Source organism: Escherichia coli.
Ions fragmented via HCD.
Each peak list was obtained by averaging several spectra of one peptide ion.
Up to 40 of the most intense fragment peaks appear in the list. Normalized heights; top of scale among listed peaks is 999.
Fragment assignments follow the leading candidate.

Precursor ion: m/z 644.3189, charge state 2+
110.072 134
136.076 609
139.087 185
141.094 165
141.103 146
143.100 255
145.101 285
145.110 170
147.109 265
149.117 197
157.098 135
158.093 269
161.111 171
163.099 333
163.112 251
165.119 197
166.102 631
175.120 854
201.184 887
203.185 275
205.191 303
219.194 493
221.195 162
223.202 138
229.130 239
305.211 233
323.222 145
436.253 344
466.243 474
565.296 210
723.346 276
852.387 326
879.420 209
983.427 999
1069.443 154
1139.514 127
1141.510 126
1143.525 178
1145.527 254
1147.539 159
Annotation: 175.120 = y1, 466.243 = y4, 723.346 = y6, 852.387 = y7, 436.253 = b1, 565.296 = b2, 879.420 = b5, 158.093 = y1-17, 229.130 = y2-17, 136.076 = imm(Y), 305.211 = tag ion
Rank 1: (+304.21)-MEQEGYAR
Conf.: very strong, 99%
Mods: an iTRAQ 8-plex tag on the N-terminus | Molecular formula: C47[13C]7H86N15[15N]O18S | Matched intensity: 34% | Source protein: Protein FdhE (fdhE, P13024) | Protein positions: 289-296 | Protein's organism: Escherichia coli